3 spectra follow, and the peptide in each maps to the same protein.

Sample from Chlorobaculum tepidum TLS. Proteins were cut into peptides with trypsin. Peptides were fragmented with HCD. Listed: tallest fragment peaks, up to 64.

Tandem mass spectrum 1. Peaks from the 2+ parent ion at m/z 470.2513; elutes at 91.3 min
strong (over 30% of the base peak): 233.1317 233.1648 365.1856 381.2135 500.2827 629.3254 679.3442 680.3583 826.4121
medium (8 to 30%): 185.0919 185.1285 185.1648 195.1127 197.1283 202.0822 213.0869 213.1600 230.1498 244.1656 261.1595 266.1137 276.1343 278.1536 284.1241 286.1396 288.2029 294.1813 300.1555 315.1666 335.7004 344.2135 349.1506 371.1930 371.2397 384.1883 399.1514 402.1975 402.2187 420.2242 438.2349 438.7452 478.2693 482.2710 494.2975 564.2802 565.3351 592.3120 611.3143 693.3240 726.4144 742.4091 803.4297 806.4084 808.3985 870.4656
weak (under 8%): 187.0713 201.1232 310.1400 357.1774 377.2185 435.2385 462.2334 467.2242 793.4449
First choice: IFSNLSMK
Est. probability: 0.99
Alternative assignments: n/a
Marked peaks: 233.1648 = a2; 261.1595 = b2; 278.1536 = y2; 315.1666 = int(SNL); 349.1506 = int(FSN); 365.1856 = y3; 402.1975 = int(SNLS); 462.2334 = b4; 478.2693 = y4; 592.3120 = y5; 679.3442 = y6; 808.3985 = y7-H2O; 826.4121 = y7
Likely co-fragmented peptide: M[Oxidation]IDAISFK/2 at m/z 470.74, with 294.1813 = y2; 381.2135 = y3; 494.2975 = y4; 565.3351 = y5; 680.3583 = y6; 793.4449 = y7

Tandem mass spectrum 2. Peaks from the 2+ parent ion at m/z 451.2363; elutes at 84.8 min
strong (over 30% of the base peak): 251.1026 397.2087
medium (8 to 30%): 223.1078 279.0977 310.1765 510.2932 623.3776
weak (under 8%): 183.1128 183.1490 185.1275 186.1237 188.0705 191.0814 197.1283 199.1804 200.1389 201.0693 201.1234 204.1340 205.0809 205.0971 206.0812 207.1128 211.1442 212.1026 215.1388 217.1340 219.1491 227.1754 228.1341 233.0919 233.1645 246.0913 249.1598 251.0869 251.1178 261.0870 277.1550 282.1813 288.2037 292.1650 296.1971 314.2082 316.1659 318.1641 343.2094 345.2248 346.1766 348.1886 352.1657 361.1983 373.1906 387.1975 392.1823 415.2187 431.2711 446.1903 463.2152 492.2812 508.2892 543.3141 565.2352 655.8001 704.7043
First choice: DYIISYK
Est. probability: 0.99
Alternative assignments: n/a
Marked peaks: 183.1128 = int(IS-H2O); 199.1804 = int(II-CO); 201.1234 = int(IS); 227.1754 = int(II); 249.1598 = int(YI-CO); 251.1026 = a2; 261.0870 = b2-H2O; 277.1550 = int(YI); 279.0977 = b2; 292.1650 = y2-H2O; 296.1971 = int(IIS-H2O); 310.1765 = y2; 314.2082 = int(IIS); 392.1823 = b3; 397.2087 = y3; 492.2812 = y4-H2O; 510.2932 = y4; 623.3776 = y5

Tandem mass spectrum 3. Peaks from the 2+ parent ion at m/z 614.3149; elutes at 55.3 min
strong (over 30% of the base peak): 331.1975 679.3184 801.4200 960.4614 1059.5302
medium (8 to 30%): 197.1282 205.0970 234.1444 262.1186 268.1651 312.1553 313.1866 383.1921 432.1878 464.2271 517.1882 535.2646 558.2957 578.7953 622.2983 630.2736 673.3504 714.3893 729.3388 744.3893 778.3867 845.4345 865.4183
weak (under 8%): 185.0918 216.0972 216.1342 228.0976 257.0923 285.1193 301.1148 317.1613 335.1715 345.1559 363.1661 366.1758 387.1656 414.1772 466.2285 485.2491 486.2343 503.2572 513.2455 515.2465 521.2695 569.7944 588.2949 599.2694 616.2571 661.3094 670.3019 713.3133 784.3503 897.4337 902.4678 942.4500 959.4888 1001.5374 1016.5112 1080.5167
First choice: APVDTADNIPSK
Est. probability: 0.99
Alternative assignments: n/a
Marked peaks: 185.0918 = int(PS); 197.1282 = int(PV); 216.1342 = y2-H2O; 234.1444 = y2; 268.1651 = b3; 301.1148 = int(ADN); 312.1553 = int(PVD); 313.1866 = y3-H2O; 331.1975 = y3; 383.1921 = b4; 466.2285 = b5-H2O; 569.7944 = y11-H2O^2+; 578.7953 = y11^2+; 599.2694 = int(PVDTAD); 670.3019 = b7; 673.3504 = y6; 744.3893 = y7; 784.3503 = b8; 845.4345 = y8; 897.4337 = b9; 942.4500 = y9-H2O; 960.4614 = y9; 1059.5302 = y10
Likely co-fragmented peptide: FGGTSVGSAAAM[Oxidation]R/2 at m/z 614.29, with 205.0970 = b2; 262.1186 = b3; 363.1661 = b4; 464.2271 = y4; 535.2646 = y5; 622.2983 = y6; 679.3184 = y7; 778.3867 = y8; 865.4183 = y9

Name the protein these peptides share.
Glutamyl-tRNA reductase (hemA, Q93ST4).

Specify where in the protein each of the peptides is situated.
DYIISYK (71-77), IFSNLSMK (176-183), APVDTADNIPSK (397-408).

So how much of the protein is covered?
Coverage 6% (27/426 residues).